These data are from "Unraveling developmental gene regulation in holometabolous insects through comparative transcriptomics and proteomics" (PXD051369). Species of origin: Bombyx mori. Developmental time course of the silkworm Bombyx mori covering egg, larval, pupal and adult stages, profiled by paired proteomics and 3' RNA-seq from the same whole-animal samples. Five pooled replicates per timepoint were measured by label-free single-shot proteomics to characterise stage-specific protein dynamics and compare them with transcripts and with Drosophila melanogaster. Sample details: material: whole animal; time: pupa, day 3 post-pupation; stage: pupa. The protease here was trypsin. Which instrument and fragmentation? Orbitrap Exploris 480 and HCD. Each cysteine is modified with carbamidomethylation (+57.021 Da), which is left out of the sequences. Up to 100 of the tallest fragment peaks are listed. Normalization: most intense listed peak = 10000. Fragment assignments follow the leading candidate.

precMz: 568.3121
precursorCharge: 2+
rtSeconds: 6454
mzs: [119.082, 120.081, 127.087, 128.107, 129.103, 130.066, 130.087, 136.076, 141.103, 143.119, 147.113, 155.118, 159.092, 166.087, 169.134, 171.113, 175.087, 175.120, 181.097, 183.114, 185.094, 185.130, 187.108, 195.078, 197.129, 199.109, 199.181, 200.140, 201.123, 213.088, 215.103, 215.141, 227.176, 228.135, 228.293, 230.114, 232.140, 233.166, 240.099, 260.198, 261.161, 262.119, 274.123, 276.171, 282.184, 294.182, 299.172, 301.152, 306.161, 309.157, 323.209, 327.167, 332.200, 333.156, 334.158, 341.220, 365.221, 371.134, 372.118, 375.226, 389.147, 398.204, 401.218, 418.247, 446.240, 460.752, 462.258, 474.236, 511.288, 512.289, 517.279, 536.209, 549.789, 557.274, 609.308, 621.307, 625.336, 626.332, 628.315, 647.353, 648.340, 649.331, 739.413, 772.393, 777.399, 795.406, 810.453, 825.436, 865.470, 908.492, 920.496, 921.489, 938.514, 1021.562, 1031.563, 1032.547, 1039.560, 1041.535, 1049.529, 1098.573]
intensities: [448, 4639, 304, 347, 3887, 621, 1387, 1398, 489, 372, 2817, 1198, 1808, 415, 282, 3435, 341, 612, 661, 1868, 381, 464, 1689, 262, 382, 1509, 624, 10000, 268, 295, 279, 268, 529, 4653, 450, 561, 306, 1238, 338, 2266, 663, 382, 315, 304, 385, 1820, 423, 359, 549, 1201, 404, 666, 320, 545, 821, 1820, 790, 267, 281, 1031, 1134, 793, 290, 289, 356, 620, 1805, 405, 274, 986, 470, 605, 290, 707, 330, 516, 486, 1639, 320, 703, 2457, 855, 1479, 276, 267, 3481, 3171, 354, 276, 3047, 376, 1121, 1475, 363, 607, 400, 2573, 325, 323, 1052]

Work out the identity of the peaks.
imm F 120.081, y1-H2O 129.103, y1-NH3 130.087, y1 147.113, imm W 159.092, LL-CO internal 199.181, a2 200.140, LL internal 227.176, b2 228.135, LF-CO internal 233.166, y2 260.198, LF internal 261.161, FW-CO internal 306.161, b3-H2O 323.209, FW internal 334.158, b3 341.220, WSD-H2O internal 371.134, y3 375.226, WSD internal 389.147, y6++ 398.204, y7-NH3++ 446.240, y4 462.258, y8++ 511.288, y5 648.340, y6-H2O 777.399, y6 795.406, y7 908.492

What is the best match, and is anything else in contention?
NLLFWSDLK
Confidence: 0.99
Could also be: none in contention

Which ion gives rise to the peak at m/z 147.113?
That peak, m/z 147.113, is y1: the last residue (K), charge 1+.

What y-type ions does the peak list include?
y1, y2, y3, y4, y5, y6, y7 and y8.

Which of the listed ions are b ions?
b2 and b3.

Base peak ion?
It is a2 at m/z 200.140: the first 2 residues (NL), charge 1+, minus CO.